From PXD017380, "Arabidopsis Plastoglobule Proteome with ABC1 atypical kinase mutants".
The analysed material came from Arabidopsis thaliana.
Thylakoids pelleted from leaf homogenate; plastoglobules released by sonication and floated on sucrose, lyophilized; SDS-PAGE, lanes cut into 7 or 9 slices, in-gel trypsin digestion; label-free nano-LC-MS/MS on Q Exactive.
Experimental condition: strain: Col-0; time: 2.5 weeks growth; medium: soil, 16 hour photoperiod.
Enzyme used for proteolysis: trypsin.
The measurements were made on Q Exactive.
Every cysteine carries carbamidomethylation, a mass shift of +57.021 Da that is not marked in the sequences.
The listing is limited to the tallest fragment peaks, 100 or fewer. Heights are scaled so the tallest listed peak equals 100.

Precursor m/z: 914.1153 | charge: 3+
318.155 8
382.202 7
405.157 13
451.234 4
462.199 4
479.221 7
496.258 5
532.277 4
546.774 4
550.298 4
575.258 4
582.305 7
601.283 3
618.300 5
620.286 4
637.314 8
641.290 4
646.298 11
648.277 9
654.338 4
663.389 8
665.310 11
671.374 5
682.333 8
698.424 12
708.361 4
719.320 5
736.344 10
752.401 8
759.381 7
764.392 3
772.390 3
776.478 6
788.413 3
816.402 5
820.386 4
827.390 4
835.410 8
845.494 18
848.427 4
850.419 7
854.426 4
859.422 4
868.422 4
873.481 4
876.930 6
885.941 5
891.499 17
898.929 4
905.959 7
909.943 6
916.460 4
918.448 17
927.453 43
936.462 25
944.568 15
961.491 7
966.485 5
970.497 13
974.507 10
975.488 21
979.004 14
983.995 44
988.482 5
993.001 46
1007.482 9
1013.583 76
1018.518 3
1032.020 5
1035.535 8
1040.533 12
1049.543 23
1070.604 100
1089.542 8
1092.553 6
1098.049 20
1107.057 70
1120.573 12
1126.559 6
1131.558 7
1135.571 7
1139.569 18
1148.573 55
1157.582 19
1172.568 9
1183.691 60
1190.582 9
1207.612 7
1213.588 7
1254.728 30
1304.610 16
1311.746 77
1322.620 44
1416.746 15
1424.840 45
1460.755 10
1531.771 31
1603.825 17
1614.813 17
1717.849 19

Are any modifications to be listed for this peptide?
Yes. To report: oxidation on H9.

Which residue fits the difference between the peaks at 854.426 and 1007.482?
Between the peaks lies a gap of 153.056, matching histidine (H) with oxidation, for which the residue mass is 153.054.

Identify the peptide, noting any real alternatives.
GPLNNWATH[Oxidation]LSDPLHTTIIDTFSSS, 0.90

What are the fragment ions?
b5 = 496.258 | b6 = 682.333 | b8 = 854.426 | b9 = 1007.482 | b10 = 1120.573 | b12 = 1322.620 | b15^2+ = 835.410 | b16^2+ = 885.941 | b17^2+ = 936.462 | b18^2+ = 993.001 | b19^2+ = 1049.543 | b20^2+ = 1107.057 | b21^2+ = 1157.582 | b5-NH3 = 479.221 | b6-NH3 = 665.310 | b7-NH3 = 736.344 | b12-H2O = 1304.610 | b16-H2O^2+ = 876.930 | b17-H2O^2+ = 927.453 | b18-H2O^2+ = 983.995 | b19-H2O^2+ = 1040.533 | b20-H2O^2+ = 1098.049 | b21-H2O^2+ = 1148.573 | a6 = 654.338 | internal PLHTT = 550.298 | internal PLHTTI = 663.389